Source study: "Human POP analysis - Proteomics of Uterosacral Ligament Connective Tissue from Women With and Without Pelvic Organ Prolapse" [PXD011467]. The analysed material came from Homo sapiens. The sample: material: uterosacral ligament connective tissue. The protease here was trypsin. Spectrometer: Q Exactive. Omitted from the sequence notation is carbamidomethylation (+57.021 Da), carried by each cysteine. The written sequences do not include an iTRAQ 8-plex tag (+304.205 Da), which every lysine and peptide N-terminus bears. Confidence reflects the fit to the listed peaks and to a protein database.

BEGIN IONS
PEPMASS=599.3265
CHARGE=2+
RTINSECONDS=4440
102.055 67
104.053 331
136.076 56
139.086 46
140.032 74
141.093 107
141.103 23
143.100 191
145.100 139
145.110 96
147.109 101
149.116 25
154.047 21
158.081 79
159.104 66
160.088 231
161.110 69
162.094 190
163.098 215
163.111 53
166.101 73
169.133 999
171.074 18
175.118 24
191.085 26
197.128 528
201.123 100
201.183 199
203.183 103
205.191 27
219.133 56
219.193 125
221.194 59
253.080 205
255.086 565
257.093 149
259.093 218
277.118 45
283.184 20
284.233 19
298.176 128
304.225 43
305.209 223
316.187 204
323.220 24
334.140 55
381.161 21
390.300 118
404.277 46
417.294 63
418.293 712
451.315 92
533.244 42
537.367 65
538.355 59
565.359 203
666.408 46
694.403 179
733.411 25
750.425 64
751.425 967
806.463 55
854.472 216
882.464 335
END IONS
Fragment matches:
ion	m/z
y2	219.133
y3	316.187
b1	418.293
b2	565.359
b3	694.403
b4	751.425
b5	882.464
y1-H2O	102.055
y2-H2O	201.123
y3-H2O	298.176
b4-H2O	733.411
a1	390.300
a2	537.367
a3	666.408
a5	854.472
internal FEG	334.140
imm(M)	104.053
whole tag	305.209
Top candidate: IFEGMPVT - 0.98
Modified residues: only the fixed ones
Intensity explained: 41%
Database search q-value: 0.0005
Protein match: Palladin (PALLD, Q8WX93)
Measured neutral mass: 1196.638 Da